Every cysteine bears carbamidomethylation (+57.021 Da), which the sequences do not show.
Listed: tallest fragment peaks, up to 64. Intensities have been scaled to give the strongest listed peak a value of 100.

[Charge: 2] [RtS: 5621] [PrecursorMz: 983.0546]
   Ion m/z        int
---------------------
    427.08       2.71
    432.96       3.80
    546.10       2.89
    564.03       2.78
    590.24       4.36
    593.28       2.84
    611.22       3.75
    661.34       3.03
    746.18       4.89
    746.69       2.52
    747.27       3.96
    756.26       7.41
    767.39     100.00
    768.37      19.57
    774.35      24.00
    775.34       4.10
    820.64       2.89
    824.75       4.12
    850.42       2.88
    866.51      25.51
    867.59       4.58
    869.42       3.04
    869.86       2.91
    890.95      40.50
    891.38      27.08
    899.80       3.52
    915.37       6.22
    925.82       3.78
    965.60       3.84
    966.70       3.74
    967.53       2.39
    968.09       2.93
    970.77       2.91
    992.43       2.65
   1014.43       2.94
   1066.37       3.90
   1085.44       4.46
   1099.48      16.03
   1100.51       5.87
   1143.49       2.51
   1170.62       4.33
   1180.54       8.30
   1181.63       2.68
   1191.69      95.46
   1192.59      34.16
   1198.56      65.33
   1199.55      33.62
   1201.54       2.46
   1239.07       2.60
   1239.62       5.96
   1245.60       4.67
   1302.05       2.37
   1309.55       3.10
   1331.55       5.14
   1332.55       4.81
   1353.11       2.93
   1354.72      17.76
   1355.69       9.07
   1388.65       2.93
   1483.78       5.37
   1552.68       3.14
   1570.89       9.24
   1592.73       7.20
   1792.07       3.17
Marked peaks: 593.28: b6-H2O+ | 611.22: b6+ | 756.26: b7-H2O+ | 767.39: y7+ | 768.37: y7+ isotope | 774.35: b7+ | 775.34: b7+ isotope | 866.51: y8+ | 867.59: y8+ isotope | 890.95: y16++ | 965.60: y9+ | 1099.48: b10+ | 1100.51: b10+ isotope | 1170.62: a11+ | 1180.54: b11-H2O+ | 1181.63: b11-H2O+ isotope | 1191.69: y11+ | 1192.59: y11+ isotope | 1198.56: b11+ | 1199.55: b11+ isotope | 1354.72: y12+ | 1355.69: y12+ isotope | 1483.78: y13+ | 1570.89: y14+ | 1592.73: b15+
Match: ALPISEYPEVVPPSIVVR (confidence 0.99)
Chemical formula: C92H149N21O26
Error: -1.8 ppm
Bond coverage: 9 of 17
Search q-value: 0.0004
Observed mass: 1964.095 Da
Residues whose order the peaks leave open: A1-L2, P3-I4, P8-E9, P12-I15, V16-R18

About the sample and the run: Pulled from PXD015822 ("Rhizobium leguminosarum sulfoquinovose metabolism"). The sample originates from Rhizobium cf. leguminosarum. The study examines how Rhizobium leguminosarum metabolises sulfoquinovose by comparing whole-cell proteomes of cultures grown with and without sulfoquinovose. Five biological replicates per growth condition were analysed by label-free quantification. The protease here was trypsin. Instrument and fragmentation method: LTQ Orbitrap Elite, CID. The fragment scans are low resolution (about ±0.5 m/z).